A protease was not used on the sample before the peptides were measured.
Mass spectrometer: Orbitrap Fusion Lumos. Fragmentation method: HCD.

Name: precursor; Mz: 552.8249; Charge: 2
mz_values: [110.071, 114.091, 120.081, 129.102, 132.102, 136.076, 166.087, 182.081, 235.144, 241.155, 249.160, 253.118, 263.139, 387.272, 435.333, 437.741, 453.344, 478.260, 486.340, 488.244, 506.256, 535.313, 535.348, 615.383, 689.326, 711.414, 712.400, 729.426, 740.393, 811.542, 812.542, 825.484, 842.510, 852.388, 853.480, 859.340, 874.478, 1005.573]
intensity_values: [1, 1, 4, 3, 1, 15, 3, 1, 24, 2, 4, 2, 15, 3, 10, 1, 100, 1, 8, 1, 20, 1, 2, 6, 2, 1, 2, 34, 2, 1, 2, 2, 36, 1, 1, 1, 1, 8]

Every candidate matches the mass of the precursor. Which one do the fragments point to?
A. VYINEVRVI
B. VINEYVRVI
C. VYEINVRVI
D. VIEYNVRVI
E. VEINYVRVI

A

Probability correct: 99%
Peak assignments: 842.51 y7, 729.43 y6, 235.14 a2, 136.08 immonium Y, 263.14 b2, 1005.57 y8, 486.34 y4, 615.38 y5, 387.27 y3, 712.40 y6-NH3, 825.48 y7-NH3, 711.41 y6-H2O, 874.48 b7, 114.09 y1-H2O, 132.10 y1, 437.74 b7(2+)